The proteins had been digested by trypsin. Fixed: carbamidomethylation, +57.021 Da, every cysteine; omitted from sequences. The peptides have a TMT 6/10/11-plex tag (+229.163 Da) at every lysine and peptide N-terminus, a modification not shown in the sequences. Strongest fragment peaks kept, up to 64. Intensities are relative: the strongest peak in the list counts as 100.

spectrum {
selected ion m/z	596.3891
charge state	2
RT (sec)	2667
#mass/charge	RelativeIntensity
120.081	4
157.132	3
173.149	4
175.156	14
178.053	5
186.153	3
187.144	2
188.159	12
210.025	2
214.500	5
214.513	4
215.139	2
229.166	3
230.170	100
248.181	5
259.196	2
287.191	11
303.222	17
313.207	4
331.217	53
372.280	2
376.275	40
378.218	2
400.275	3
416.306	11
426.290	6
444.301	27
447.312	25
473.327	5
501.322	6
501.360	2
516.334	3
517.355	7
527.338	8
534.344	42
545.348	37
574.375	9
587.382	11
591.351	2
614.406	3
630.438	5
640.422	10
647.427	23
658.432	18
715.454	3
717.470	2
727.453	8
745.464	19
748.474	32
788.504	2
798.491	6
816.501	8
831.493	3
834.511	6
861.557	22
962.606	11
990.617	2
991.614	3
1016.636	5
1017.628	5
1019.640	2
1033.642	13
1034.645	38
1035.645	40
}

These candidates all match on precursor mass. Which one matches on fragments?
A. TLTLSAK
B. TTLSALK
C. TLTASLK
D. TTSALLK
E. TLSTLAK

A, TLTLSAK.

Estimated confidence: confident
Assignments: whole tag 230.170 | b1 331.217 | y3 534.344 | y1 376.275 | b3 545.348 | y5 748.474 | b2 444.301 | y2 447.312 | y4 647.427 | y6 861.557 | b5 745.464 | b4 658.432 | a1 303.222 | parent-18^2+ 587.382 | a2 416.306 | b4-18 640.422 | b6 816.501 | b5-18 727.453 | b3-18 527.338 | a3 517.355 | b6-18 798.491 | b2-18 426.290 | a4 630.438 | y3-18 516.334 | int. LT-28 187.144 | a5 717.470 | int. LT 215.139 | a6 788.504